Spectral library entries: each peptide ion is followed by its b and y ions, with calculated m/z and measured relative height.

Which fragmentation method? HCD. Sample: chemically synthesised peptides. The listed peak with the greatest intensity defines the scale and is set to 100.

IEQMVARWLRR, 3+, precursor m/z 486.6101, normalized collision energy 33
[175.119,46] <y1>; [243.134,31] <b2>; [371.193,4] <b3>; [429.264,4] <y6 2+>; [478.799,9] <y7 2+>; [544.319,25] <y8 2+>
[608.348,83] <y9 2+>; [630.383,1] <y4>; [642.356,2] <b10 2+>; [672.870,100] <y10 2+>

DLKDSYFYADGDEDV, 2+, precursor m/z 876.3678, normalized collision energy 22
[118.086,6] <y1>; [229.118,11] <b2>; [233.113,50] <y2>; [362.156,14] <y3>; [472.240,21] <b4>; [534.204,22] <y5>
[559.272,24] <b5>; [649.231,58] <y6>; [695.794,10] <b12 2+>; [720.268,100] <y7>; [722.336,65] <b6>; [760.315,21] <b13 2+>
[817.828,49] <b14 2+>; [869.404,95] <b7>; [883.332,95] <y8>; [1030.400,47] <y9>; [1032.467,87] <b8>; [1103.504,66] <b9>
[1193.463,11] <y10>; [1218.531,51] <b10>; [1390.580,18] <b12>; [1519.622,23] <b13>

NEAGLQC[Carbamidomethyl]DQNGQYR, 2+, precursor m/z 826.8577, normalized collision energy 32
[175.119,22] <y1>; [244.093,64] <b2>; [315.130,33] <b3>; [338.182,18] <y2>; [372.151,40] <b4>; [466.241,3] <y3>
[485.235,10] <b5>; [523.262,26] <y4>; [584.744,4] <y9 2+>; [613.294,3] <b6>; [637.305,24] <y5>; [641.286,3] <y10 2+>
[705.315,9] <y12 2+>; [765.364,36] <y6>; [773.325,3] <b7>; [880.391,38] <y7>; [1040.421,100] <y8>; [1168.480,75] <y9>
[1281.564,20] <y10>; [1338.586,46] <y11>; [1409.623,18] <y12>

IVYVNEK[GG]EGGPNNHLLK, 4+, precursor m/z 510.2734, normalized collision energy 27
[147.113,12] <y1>; [213.160,32] <b2>; [260.197,8] <y2>; [373.281,3] <y3>; [376.223,4] <b3>; [418.243,9] <y7 2+>
[446.754,5] <y8 2+>; [475.264,14] <y9 2+>; [521.934,6] <y13 3+>; [539.786,8] <y10 2+>; [554.957,8] <y14 3+>; [609.311,45] <y15 3+>
[624.383,3] <y5>; [642.334,9] <y16 3+>; [660.855,24] <y11 2+>; [725.376,17] <y12 2+>; [764.873,6] <b13 2+>; [782.397,100] <y13 2+>
[831.932,39] <y14 2+>; [835.478,6] <y7>; [892.500,3] <y8>; [913.463,6] <y15 2+>; [949.521,13] <y9>; [1078.564,9] <y10>

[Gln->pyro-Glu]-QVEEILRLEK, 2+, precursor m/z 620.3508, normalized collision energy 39
[147.113,40] <y1>; [211.108,48] <b2>; [276.155,13] <y2>; [329.716,1] <y5 2+>; [340.150,57] <b3>; [386.258,10] <y6 2+>
[389.239,13] <y3>; [450.779,7] <y7 2+>; [469.193,35] <b4>; [515.301,7] <y8 2+>; [545.341,45] <y4>; [564.835,1] <y9 2+>
[582.277,7] <b5>; [658.425,100] <y5>; [695.361,2] <b6>; [771.509,65] <y6>; [851.462,28] <b7>; [900.551,42] <y7>
[964.546,7] <b8>; [1029.594,17] <y8>; [1093.589,17] <b9>

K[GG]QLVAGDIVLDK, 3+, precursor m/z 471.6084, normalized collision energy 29
[147.113,21] <y1>; [237.650,2] <y4 2+>; [242.648,4] <b3 2+>; [262.140,40] <y2>; [294.192,3] <y5 2+>; [371.204,37] <b2>
[375.224,58] <y3>; [415.735,3] <y8 2+>; [470.267,6] <b8 2+>; [474.292,76] <y4>; [484.288,100] <b3>; [583.356,52] <b4>
[587.376,26] <y5>; [654.393,12] <b5>; [702.403,21] <y6>; [711.415,5] <b6>; [759.425,68] <y7>; [826.442,31] <b7>
[830.462,86] <y8>; [929.530,14] <y9>; [939.526,8] <b8>; [1042.614,3] <y10>

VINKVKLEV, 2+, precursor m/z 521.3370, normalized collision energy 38
[118.086,27] <y1>; [213.160,60] <b2>; [247.129,10] <y2>; [327.203,15] <b3>; [358.239,6] <y6 2+>; [360.213,10] <y3>
[415.261,38] <y7 2+>; [455.298,42] <b4>; [462.797,6] <b8 2+>; [471.803,19] <y8 2+>; [488.308,100] <y4>; [554.366,31] <b5>
[587.376,51] <y5>; [682.461,3] <b6>; [715.471,39] <y6>; [795.545,7] <b7>; [829.514,62] <y7>; [924.588,4] <b8>
[942.598,11] <y8>

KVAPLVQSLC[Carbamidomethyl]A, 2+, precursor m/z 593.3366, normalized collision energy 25
[228.171,4] <b2>; [250.086,100] <y2>; [299.208,38] <b3>; [304.710,1] <b6 2+>; [363.170,8] <y3>; [368.739,2] <b7 2+>
[412.255,9] <b8 2+>; [450.202,9] <y4>; [468.797,6] <b9 2+>; [509.345,9] <b5>; [548.813,29] <b10 2+>; [578.260,25] <y5>
[608.413,36] <b6>; [677.329,6] <y6>; [736.472,24] <b7>; [823.504,16] <b8>; [887.466,35] <y8>; [936.588,80] <b9>
[958.503,6] <y9>; [1096.618,2] <b10>

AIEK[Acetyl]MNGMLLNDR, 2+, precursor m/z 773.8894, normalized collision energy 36
[175.119,73] <y1>; [185.128,30] <b2>; [404.189,33] <y3>; [484.277,10] <b4>; [517.273,34] <y4>; [630.357,31] <y5>
[761.397,15] <y6>; [818.419,59] <y7>; [932.462,100] <y8>; [1063.502,100] <y9>; [1233.608,31] <y10>; [1362.650,15] <y11>

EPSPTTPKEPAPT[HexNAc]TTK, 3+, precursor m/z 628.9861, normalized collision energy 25
[147.113,2] <y1>; [227.103,6] <b2>; [248.160,2] <y2>; [314.135,1] <b3>; [349.208,2] <y3>; [375.698,18] <y5 2+>
[411.216,2] <y6 2+>; [459.743,40] <y7 2+>; [524.264,6] <y8 2+>; [613.283,2] <b6>; [636.838,39] <y10 2+>; [687.362,15] <y11 2+>
[737.885,10] <y12 2+>; [750.388,100] <y5>; [786.412,37] <y13 2+>; [821.425,19] <y6>; [829.928,35] <y14 2+>; [918.478,45] <y7>
[967.473,2] <b9>; [1047.521,3] <y8>

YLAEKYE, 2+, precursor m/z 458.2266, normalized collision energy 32
[148.060,12] <y1>; [277.155,35] <b2>; [311.124,21] <y2>; [348.192,11] <b3>; [439.219,73] <y3>; [568.261,23] <y4>
[605.329,17] <b5>; [639.298,100] <y5>; [752.383,34] <y6>